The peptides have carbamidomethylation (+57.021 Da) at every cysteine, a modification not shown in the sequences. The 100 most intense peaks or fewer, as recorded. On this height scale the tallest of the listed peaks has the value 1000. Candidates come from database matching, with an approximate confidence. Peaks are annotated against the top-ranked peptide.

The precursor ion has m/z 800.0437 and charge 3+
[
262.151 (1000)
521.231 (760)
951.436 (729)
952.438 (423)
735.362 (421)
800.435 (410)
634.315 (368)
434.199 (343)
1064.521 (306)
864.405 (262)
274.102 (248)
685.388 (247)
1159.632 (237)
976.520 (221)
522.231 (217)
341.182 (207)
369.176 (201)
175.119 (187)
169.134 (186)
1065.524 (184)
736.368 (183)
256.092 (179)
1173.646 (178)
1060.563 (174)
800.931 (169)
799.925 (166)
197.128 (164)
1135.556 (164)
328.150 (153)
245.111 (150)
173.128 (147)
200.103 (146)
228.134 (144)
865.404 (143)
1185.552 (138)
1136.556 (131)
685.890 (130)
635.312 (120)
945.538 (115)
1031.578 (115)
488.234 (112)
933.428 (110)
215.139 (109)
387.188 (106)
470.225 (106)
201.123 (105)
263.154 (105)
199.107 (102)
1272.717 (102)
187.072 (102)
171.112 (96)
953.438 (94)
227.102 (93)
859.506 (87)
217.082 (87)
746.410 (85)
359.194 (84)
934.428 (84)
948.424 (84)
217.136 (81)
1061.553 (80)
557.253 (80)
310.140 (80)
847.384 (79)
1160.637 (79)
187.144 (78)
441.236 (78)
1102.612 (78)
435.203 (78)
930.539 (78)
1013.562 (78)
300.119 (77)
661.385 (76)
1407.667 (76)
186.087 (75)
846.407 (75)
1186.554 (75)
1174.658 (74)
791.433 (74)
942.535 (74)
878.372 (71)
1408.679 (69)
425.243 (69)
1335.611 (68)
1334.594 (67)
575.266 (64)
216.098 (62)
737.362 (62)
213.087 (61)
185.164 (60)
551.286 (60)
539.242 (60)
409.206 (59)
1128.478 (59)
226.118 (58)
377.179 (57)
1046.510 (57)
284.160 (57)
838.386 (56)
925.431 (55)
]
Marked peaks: 175.119 y1, 262.151 y2, 377.179 y3, 434.199 y4, 521.231 y5, 634.315 y6, 735.362 y7, 864.405 y8, 951.436 y9, 1064.521 y10, 1135.556 y11, 1407.667 y14, 187.072 b2, 274.102 b3, 387.188 b4, 488.234 b5, 575.266 b6, 878.372 b9, 1334.594 b14, 847.384 y8-NH3, 933.428 y9-H2O, 1046.510 y10-H2O, 256.092 b3-H2O, 369.176 b4-H2O, 470.225 b5-H2O, 557.253 b6-H2O, 359.194 a4, 171.112 internal LG, 173.128 internal SI-CO, 187.144 internal IT-CO, 197.128 internal IT-H2O, 200.103 internal QA, 201.123 internal SI, 215.139 internal IT, 216.098 internal SQ, 217.082 internal TD, 263.154 y2 isotope, 435.203 y4 isotope, 522.231 y5 isotope, 736.368 y7 isotope, 865.404 y8 isotope, 934.428 y9-H2O isotope, 952.438 y9 isotope, 953.438 y9 2nd isotope, 1065.524 y10 isotope, 1136.556 y11 isotope, 1408.679 y14 isotope
Plausible peptides:
* ADSITSSTDLGSQALSETLSGDSR, 99%
Molecular formula: C95H160N28O44
Precursor error: -2.1 ppm
Intensity explained: 61%
Backbone bonds with an ion: 18 of 23
Order not fixed by the main ion series: A1-D2, S7-D9, G11-Q13

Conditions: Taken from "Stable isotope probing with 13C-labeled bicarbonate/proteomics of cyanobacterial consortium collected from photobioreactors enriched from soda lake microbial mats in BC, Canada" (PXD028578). The sample: organism: cyanobacterial consortium (Candidatus Phormidium alkaliphilum with heterotrophic bacteria); material: cell pellet; treatment: 13C-bicarbonate (2% 13C); setting: stirred photobioreactor, 16:8 h light:dark. Protein cleavage by trypsin. Spectra were acquired by HCD fragmentation; the instrument was Q Exactive.